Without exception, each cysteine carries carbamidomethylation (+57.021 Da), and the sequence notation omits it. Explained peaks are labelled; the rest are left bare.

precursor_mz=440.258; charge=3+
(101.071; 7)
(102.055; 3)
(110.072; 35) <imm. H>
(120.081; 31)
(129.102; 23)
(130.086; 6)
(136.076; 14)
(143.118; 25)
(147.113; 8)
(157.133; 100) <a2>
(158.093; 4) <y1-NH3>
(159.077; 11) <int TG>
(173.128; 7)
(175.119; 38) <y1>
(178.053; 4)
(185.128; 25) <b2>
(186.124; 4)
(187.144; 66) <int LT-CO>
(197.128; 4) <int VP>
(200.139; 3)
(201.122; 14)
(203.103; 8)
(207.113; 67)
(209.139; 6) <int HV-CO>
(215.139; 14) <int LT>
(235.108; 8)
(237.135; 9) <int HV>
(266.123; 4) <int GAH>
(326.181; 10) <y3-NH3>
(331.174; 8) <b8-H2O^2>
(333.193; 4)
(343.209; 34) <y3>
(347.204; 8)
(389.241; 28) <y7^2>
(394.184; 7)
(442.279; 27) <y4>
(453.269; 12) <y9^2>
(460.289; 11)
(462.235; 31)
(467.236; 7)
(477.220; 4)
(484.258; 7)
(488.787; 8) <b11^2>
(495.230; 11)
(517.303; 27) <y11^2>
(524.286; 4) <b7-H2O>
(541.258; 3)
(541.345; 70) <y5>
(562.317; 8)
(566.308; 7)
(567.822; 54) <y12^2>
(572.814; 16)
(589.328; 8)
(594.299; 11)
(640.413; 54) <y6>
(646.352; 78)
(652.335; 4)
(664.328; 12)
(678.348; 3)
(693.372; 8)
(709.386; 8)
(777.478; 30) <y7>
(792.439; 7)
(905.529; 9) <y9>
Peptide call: ALTGAGAHVVVPAR (0.99)
Elemental formula: C58H99N19O16; Share of listed intensity explained: 58%; Backbone bonds with an ion: 9 of 13; Taxon: Amycolatopsis mediterranei; Precursor neutral mass: 1317.752 Da

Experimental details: The sample was taken from Amycolatopsis mediterranei S699. Sample details: material: cells. Proteins were digested with trypsin. Instrument of acquisition: Q Exactive.